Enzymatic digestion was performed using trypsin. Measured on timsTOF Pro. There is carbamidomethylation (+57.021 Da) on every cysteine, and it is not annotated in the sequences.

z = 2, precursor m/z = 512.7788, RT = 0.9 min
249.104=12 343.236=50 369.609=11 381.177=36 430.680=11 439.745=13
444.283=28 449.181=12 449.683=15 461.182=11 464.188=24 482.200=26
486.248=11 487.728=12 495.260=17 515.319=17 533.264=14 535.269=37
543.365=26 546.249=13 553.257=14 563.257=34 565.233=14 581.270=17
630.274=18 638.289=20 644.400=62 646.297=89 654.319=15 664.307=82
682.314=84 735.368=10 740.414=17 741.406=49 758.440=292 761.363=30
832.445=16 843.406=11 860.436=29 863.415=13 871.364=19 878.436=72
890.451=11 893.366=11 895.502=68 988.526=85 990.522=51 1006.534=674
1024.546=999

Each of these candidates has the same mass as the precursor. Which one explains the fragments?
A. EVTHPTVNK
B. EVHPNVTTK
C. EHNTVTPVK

Candidate C, EHNTVTPVK.

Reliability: secure
Matched peaks: {"1024.546": "p", "758.440": "y7", "682.314": "b6", "664.307": "b6-H2O", "878.436": "b8", "895.502": "y8", "644.400": "y6", "343.236": "y3", "563.257": "b5-H2O", "761.363": "b7-H2O", "860.436": "b8-H2O", "444.283": "y4", "482.200": "b4", "464.188": "b4-H2O", "581.270": "b5", "654.319": "a6", "439.745": "y8-NH3²⁺"}